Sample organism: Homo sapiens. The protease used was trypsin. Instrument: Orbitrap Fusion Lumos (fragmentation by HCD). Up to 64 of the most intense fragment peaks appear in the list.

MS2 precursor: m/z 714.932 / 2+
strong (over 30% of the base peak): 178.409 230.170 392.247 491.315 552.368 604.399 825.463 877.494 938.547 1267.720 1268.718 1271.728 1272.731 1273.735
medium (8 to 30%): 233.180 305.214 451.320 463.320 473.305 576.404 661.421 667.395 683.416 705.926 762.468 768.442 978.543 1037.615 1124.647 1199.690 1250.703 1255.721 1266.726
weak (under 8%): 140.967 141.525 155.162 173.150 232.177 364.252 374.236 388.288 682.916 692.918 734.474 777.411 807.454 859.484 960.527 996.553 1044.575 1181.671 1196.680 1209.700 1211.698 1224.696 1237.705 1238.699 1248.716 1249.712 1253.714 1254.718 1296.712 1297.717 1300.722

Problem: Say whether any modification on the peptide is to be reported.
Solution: Yes. Modification entry: a TMTpro tag on the N-terminus and a TMTpro tag on K8.

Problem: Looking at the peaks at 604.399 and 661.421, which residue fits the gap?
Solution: Gap: 57.022 | Match: glycine (G) | Residue mass: 57.021

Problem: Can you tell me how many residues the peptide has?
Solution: Its length is 8 residues.

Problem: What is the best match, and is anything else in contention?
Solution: [TMTpro]-SVLGTDTK[TMTpro]
Confidence in the match: very strong

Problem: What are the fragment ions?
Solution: y1 451.320, y2 552.368, y3 667.395, y4 768.442, y5 825.463, y6 938.547, y7 1037.615, b1 392.247, b2 491.315, b3 604.399, b4 661.421, b5 762.468, b6 877.494, b7 978.543, y5-H2O 807.454, b2-H2O 473.305, b6-H2O 859.484, b7-H2O 960.527, a1 364.252, a2 463.320, a3 576.404, a5 734.474, prec-H2O^2+ 705.926, cleaved tag 305.214